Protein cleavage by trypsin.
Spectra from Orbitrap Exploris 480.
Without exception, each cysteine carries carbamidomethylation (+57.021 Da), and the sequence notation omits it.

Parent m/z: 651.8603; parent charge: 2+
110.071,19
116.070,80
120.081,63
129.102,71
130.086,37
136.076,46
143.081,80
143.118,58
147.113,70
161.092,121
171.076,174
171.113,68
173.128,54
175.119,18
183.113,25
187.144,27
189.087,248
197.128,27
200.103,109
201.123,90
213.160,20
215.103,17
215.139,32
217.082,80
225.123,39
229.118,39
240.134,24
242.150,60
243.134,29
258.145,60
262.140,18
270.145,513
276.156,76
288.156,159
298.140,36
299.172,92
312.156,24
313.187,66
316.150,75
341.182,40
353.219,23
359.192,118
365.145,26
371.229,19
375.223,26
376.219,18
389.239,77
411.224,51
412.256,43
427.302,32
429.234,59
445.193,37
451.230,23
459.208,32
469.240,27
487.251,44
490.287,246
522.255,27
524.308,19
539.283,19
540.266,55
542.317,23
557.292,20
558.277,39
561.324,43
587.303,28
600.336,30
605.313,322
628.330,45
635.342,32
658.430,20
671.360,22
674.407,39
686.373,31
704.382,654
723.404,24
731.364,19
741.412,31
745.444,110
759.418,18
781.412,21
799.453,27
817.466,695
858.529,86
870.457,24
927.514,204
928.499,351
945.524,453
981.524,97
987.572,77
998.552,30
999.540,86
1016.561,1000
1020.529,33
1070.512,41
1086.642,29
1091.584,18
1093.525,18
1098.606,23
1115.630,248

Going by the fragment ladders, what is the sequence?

Precursor m/z 651.8603 at 2+ works out to 1301.706 Da neutral mass.

y series | from C-terminus | start H2O + H+ (19.018):
y1 147.113: +128.095 = K
y2 262.140: +115.027 = D
y3 375.223: +113.083 = L/I
y5 561.324: +186.101 = a gap, perhaps S + V
y6 674.407: +113.083 = L/I
y7 745.444: +71.037 = A
y8 858.529: +113.085 = L/I
y9 987.572: +129.043 = E
y10 1086.642: +99.070 = V
What is left from the last y ion to MH+: 216.07 = a gap, perhaps D + T, or E + S

b series, N-terminal residue first, counted from a proton (1.007):
b2 217.082: +216.075 = a gap, perhaps D + T, or E + S
b3 316.150: +99.068 = V
b4 445.193: +129.043 = E
b5 558.277: +113.084 = L/I
b? 928.499: +370.222 = a gap (residues unknown)
Subtracting water and the last b ion from MH+: 356.20 = a gap (residues unknown)

That gives <gap 216.075>VELAL<gap 186.101>LDK; these steps do not settle the rest. Mass does not tell L from I, so L stands for either.

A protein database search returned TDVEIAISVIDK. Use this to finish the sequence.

216.075 Da is TD, whose residues add up to 216.075.
186.101 Da is SV, whose residues add up to 186.100.
The whole peptide comes to 1301.708 Da, against 1301.706 measured.

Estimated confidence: secure
Fragment matches:
| m/z | ion |
|---|---|
| 129.102 | y1-H2O |
| 130.086 | y1-NH3 |
| 147.113 | y1 |
| 189.087 | a2 |
| 217.082 | b2 |
| 262.140 | y2 |
| 288.156 | a3 |
| 298.140 | b3-H2O |
| 316.150 | b3 |
| 375.223 | y3 |
| 445.193 | b4 |
| 540.266 | b5-H2O |
| 558.277 | b5 |
| 561.324 | y5 |
| 674.407 | y6 |
| 745.444 | y7 |
| 858.529 | y8 |
| 928.499 | b9 |
| 987.572 | y9 |
| 1086.642 | y10 |
Another precursor seems to contribute: STVAQIVDTLEK (2+, m/z 652.36): y2 276.156, b4 359.192, y3 389.239, b5 487.251, y4 490.287, b6 600.336, y5 605.313, y6 704.382, y7 817.466, y8 945.524, y9 1016.561, y10 1115.630